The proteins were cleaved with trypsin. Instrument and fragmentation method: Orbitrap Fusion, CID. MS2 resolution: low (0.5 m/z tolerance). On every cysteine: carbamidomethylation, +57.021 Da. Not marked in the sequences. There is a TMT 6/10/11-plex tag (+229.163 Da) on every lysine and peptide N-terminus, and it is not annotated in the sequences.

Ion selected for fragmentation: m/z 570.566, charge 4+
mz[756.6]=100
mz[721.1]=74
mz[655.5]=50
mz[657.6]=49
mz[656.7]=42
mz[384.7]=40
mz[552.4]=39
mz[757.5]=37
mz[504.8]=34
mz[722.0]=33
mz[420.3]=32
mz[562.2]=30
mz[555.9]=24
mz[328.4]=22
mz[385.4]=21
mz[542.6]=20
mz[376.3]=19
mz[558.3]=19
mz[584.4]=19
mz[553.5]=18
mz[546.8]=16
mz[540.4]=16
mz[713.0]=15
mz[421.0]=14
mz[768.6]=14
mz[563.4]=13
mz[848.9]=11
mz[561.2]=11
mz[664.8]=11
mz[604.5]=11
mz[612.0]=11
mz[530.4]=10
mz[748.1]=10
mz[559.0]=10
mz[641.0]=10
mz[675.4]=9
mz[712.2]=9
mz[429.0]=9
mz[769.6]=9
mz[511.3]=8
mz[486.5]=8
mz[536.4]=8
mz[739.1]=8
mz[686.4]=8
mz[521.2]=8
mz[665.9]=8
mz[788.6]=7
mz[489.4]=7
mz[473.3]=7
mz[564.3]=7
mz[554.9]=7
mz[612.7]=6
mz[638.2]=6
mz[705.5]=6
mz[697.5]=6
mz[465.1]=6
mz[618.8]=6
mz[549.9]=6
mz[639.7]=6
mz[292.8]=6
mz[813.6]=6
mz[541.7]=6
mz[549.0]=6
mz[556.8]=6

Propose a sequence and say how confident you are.
LLQALAQYQNHLQEQPR (probable)

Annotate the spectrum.
721.1 (y11^2+) | 756.6 (y12^2+) | 504.8 (y12^3+) | 542.6 (y13^3+) | 848.9 (y14^2+) | 584.4 (b3) | 655.5 (b4) | 768.6 (b5) | 511.3 (y8^2+ or y4-H2O) | 769.6 (b5 13C)

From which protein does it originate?
Myb-binding protein 1A (MYBBP1A, Q9BQG0), residues 162 to 178.

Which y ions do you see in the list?
y11, y12, y13 and y14.

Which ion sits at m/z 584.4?
That's b3 at m/z 584.4, in other words the first 3 residues (LLQ), charge 1+.

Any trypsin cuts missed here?
Zero.